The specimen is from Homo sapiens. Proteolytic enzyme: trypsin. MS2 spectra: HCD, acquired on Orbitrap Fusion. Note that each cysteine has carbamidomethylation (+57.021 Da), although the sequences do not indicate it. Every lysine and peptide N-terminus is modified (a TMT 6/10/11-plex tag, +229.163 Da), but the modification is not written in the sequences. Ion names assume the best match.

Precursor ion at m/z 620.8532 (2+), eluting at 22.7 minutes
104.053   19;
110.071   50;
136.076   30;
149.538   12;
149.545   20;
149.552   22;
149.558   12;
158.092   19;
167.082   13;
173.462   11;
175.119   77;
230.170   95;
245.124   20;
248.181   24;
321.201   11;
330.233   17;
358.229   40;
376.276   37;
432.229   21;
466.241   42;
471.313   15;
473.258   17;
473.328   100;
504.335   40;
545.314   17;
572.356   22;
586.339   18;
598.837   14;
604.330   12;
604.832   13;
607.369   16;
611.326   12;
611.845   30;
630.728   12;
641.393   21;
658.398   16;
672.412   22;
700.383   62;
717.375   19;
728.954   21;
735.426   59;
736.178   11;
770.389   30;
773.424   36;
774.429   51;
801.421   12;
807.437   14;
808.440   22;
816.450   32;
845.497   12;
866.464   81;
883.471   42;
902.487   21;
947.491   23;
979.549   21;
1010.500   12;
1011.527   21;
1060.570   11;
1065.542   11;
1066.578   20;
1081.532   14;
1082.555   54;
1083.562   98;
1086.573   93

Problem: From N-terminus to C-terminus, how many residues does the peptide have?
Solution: It contains 8 residues.

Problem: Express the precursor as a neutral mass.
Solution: Multiplying (m/z − 1.00728) by 2 gives a neutral mass of 1239.692 Da.

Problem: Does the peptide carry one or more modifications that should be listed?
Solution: None to report.

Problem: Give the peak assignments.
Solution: 104.05 [immonium M] | 136.08 [immonium Y] | 158.09 [y1-NH3] | 175.12 [y1] | 230.17 [whole tag] | 245.12 [y2-NH3] | 330.23 [a1] | 358.23 [b1] | 471.31 [b2] | 572.36 [b3] | 611.85 [parent-H2O(2+)] | 735.43 [b4] | 770.39 [y6] | 866.46 [b5] | 883.47 [y7] | 979.55 [b6] | 1066.58 [b7]

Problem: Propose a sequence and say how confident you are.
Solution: QITYMISR (99%)
Probably mixed in: SDLLDQYR [z=2] - 432.23 [b2] | 466.24 [y3] | 545.31 [b3] | 658.40 [b4] | 773.42 [b5] | 807.44 [y6]